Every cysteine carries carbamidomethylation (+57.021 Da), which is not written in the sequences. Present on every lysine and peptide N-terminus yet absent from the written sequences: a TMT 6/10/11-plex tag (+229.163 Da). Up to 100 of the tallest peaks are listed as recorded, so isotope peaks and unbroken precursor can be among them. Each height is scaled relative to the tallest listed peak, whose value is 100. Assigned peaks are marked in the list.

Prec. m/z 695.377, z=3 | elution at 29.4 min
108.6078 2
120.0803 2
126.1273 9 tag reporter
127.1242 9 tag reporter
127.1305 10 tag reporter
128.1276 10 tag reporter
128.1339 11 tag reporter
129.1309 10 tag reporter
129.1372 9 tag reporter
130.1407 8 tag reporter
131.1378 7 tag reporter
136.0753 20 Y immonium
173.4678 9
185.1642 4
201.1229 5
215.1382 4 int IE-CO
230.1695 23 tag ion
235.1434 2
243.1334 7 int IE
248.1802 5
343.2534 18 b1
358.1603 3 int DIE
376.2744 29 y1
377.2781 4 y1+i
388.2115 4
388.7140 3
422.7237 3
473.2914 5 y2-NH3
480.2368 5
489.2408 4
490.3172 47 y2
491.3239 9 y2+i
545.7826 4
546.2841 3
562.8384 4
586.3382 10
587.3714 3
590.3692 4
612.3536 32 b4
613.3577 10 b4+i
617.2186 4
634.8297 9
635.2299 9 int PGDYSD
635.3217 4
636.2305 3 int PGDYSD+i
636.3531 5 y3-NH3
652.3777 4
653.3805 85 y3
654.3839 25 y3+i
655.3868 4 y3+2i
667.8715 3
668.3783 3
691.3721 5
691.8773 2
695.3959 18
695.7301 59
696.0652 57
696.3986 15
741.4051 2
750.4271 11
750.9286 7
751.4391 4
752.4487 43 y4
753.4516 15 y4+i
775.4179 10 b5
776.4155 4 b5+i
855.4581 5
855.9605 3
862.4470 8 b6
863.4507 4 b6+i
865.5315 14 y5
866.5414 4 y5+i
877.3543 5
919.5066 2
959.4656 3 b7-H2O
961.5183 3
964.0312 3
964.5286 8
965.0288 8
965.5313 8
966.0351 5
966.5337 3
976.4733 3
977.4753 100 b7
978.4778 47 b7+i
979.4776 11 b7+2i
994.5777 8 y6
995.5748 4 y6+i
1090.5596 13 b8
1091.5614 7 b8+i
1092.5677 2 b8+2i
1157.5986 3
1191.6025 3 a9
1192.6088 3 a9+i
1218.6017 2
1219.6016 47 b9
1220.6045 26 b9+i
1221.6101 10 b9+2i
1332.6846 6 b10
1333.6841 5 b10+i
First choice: LPGDYSDIEIVYNK
Conf.: 99%
Alternative assignments: none in contention
Elemental formula: C90[13C]8H152N18[15N]2O29 | Calculated monoisotopic mass: 2083.1243 Da | Explained intensity: 71% | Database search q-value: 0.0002 | Taxon: Chaetomium thermophilum | Order not fixed by the main ion series: P2-D4

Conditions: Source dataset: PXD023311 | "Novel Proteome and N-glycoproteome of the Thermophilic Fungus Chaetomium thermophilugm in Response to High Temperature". Derived from Thermochaetoides thermophila. Digested with trypsin. Fragmentation: HCD; instrument: Q Exactive Plus.